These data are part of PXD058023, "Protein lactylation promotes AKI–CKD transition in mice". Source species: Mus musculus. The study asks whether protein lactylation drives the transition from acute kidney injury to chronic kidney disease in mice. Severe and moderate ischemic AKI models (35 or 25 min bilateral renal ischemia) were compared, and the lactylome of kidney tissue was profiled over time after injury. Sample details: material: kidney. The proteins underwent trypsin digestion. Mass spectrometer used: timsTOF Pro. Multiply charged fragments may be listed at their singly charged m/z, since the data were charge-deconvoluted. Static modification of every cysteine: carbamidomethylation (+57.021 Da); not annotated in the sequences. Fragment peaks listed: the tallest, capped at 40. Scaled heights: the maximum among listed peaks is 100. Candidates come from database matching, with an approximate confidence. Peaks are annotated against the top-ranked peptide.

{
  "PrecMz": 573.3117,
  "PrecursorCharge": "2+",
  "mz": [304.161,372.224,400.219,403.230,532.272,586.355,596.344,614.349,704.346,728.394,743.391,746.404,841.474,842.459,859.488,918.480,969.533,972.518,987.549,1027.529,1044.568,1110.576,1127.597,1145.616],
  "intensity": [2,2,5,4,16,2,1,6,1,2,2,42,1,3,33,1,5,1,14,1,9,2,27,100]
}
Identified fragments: 1145.62 (precursor); 746.40 (y5); 859.49 (y6); 532.27 (y4); 987.55 (y7); 1044.57 (y8); 614.35 (b5); 969.53 (y7-H2O); 400.22 (b4); 403.23 (y3); 842.46 (b7); 743.39 (b6); 728.39 (y5-H2O); 372.22 (a4); 304.16 (y2); 586.36 (a5); 596.34 (b5-H2O); 841.47 (y6-H2O)
Top candidate: TGQIK(+86.04)EVER (high)
Mods: hydroxyisobutyrylation on K5
Formula: C48H84N14O18
Error: +0.0 ppm
Intensity explained: 88%
Bond coverage: 7 of 8
Residues the ladder does not order: E8-R9